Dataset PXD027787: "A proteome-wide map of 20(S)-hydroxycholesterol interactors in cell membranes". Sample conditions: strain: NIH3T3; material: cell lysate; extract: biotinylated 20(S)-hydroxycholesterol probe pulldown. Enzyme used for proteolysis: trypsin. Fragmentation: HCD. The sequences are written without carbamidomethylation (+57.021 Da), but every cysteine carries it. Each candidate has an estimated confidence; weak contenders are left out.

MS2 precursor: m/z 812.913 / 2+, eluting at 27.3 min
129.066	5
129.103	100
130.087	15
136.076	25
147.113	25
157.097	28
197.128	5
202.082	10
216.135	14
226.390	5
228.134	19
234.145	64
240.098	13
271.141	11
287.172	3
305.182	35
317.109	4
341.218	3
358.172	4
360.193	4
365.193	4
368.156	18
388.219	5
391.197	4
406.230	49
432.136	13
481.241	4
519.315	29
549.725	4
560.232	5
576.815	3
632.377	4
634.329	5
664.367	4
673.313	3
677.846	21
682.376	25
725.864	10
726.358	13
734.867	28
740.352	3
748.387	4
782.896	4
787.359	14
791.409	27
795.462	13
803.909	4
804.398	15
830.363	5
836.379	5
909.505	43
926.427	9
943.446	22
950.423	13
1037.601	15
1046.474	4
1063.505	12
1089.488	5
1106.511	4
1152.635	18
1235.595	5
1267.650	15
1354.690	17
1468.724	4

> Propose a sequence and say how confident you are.
[+43.0058]-INSDDKNLYLTASK
Confidence in the match: probable, 90%

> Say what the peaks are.
a1 129.103, y1-NH3 130.087, imm Y 136.076, y1 147.113, b1 157.097, internal NS 202.082, y2-H2O 216.135, internal NL 228.134, y2 234.145, b2 271.141, y3-H2O 287.172, y3 305.182, internal NSD 317.109, b3 358.172, y4-H2O 388.219, internal NLY 391.197, y4 406.230, internal NSDD 432.136, y5 519.315, y10^2+ 576.815, y11^2+ 634.329, y6-H2O 664.367, y12^2+ 677.846, y6 682.376, y13-H2O^2+ 725.864, y13-NH3^2+ 726.358, y13^2+ 734.867, y7 795.462, prec-H2O^2+ 803.909, prec-NH3^2+ 804.398, b7 830.363, y8 909.505, b8-NH3 926.427, b8 943.446, y9 1037.601, b9-NH3 1089.488, b9 1106.511, y10 1152.635, y11 1267.650, y12 1354.690, y13 1468.724

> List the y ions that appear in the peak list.
y1, y2, y3, y4, y5, y6, y7, y8, y9, y10, y11, y12 and y13.

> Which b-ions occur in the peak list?
b1, b2, b3, b7, b8 and b9.

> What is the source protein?
Ras-related protein Rab-34 (Rab34, Q64008), residues 239 to 252 (other genes whose proteins hold it: 1).